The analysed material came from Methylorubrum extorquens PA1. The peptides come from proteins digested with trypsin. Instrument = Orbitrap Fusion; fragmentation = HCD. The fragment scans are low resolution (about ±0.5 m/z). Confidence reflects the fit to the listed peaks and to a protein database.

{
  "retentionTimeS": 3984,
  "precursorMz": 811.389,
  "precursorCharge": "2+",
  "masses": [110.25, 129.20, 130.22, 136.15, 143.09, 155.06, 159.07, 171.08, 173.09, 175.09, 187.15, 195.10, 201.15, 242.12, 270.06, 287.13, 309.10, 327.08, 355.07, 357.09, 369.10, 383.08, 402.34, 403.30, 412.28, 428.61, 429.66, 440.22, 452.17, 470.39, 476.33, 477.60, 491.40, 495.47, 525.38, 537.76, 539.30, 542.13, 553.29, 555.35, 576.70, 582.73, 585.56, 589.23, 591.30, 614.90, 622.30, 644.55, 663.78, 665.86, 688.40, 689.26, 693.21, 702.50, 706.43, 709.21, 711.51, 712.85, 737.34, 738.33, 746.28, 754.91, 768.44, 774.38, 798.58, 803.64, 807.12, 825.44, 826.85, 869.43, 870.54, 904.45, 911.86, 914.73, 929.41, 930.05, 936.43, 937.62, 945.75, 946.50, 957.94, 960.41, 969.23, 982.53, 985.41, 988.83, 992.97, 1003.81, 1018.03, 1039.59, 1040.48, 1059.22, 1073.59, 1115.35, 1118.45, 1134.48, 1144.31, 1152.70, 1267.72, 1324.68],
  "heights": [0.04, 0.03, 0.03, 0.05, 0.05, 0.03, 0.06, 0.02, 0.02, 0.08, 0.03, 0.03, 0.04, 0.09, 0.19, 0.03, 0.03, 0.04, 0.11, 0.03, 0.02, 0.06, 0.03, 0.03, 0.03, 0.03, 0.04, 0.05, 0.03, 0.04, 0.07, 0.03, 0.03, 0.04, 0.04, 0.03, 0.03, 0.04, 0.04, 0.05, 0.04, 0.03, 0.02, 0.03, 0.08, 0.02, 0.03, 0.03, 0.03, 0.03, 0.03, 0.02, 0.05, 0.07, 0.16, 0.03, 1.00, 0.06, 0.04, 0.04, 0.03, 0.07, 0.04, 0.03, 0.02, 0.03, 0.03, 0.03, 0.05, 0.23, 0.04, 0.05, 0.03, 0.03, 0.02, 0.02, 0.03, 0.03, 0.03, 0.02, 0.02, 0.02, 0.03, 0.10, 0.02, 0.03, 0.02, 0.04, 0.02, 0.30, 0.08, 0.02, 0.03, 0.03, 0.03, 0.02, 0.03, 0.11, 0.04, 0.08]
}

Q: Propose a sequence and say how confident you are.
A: ISPGDLGLYDDATER
Assignment confidence: very strong, 99%

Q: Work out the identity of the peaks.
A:
mz,ion
136.15,Y immonium
201.15,b2
270.06,a3
355.07,b4
470.39,b5
476.33,y4
555.35,a6
591.30,y5
622.30,b7-H2O
688.40,y6-H2O
706.43,y6
711.51,y13++
869.43,y7
870.54,y7 13C
982.53,y8
1039.59,y9
1040.48,y9 13C
1152.70,y10
1267.72,y11
1324.68,y12

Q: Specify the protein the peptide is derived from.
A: NADH:flavin oxidoreductase/NADH oxidase (KEC54_12700, A0AAX3WP54), residues 67 to 81; the same sequence is also encoded elsewhere (other genes: 1).